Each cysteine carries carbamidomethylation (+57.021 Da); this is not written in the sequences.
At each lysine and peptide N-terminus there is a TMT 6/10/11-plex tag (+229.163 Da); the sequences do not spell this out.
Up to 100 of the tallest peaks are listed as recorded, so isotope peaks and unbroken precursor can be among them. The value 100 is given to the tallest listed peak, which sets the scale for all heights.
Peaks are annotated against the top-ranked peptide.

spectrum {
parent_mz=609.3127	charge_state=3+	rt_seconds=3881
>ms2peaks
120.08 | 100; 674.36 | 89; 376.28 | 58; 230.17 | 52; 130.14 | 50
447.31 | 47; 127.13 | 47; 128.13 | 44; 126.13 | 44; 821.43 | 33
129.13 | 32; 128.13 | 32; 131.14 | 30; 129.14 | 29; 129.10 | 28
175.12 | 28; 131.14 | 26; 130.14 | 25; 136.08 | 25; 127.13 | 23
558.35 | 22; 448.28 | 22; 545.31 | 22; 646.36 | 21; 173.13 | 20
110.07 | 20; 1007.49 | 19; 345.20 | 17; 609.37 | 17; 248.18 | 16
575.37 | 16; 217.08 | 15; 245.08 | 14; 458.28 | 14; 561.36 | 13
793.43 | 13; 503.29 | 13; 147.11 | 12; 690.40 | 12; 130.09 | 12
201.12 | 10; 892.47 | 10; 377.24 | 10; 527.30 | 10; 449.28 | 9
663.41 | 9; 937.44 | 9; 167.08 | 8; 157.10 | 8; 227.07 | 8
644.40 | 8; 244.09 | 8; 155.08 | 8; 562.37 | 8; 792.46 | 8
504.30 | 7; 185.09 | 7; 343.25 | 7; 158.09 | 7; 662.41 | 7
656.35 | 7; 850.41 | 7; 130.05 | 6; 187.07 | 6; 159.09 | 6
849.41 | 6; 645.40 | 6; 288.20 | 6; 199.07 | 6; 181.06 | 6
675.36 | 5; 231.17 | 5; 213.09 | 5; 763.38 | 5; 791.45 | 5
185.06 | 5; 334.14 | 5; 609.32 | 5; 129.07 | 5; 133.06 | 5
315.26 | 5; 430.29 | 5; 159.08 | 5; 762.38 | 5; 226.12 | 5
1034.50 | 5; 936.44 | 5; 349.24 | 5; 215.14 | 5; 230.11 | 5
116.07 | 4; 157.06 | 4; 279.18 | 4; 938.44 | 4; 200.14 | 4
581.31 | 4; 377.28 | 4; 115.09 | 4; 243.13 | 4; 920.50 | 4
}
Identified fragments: imm F 120.08, reporter 126.13, reporter 127.13, reporter 127.13, reporter 128.13, reporter 128.13, reporter 129.13, reporter 129.14, reporter 130.14, reporter 130.14, reporter 131.14, reporter 131.14, internal-AD-CO 159.08, internal-LS-CO 173.13, internal-AD 187.07, internal-SE-H2O 199.07, internal-LS 201.12, internal-SE 217.08, internal-DE-H2O 227.07, tag ion 230.17, tag ion iso1 231.17, internal-DQ 244.09, internal-DE 245.08, internal-FAD 334.14, b1 345.20, y1 376.28, y1 iso1 377.28, a2 430.29, y2 447.31, b2 458.28, b3-H2O 527.30, b3 545.31, y3-NH3 558.35, y3 575.37, a4 646.36, b4-H2O 656.35, b4 674.36, b4 iso1 675.36, y4 690.40, a5 793.43, b5 821.43, b6 892.47, b7 1007.49
Sequences that fit:
1. DLSEFADEDQAK, 99%
Modifications: only the fixed ones | Formula: C73[13C]8H126N16[15N]2O29 | Theoretical neutral mass: 1824.9147 Da | Intensity explained: 69% | From protein: N-terminal amino-acid N(alpha)-acetyltransferase NatA (vnc, Q9VT75) | Protein positions: 152-163 | Species: Drosophila melanogaster | Order not fixed by the main ion series: none

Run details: The sample was prepared from Drosophila melanogaster. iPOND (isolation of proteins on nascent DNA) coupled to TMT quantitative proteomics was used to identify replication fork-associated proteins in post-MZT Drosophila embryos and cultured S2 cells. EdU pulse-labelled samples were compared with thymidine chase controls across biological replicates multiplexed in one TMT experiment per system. Sample conditions: extract: iPOND streptavidin pull-down of EdU-labelled nascent chromatin; multiplexed conditions: EdU pulse and thymidine chase replicates. Digestion: trypsin. How were the ions fragmented? By HCD.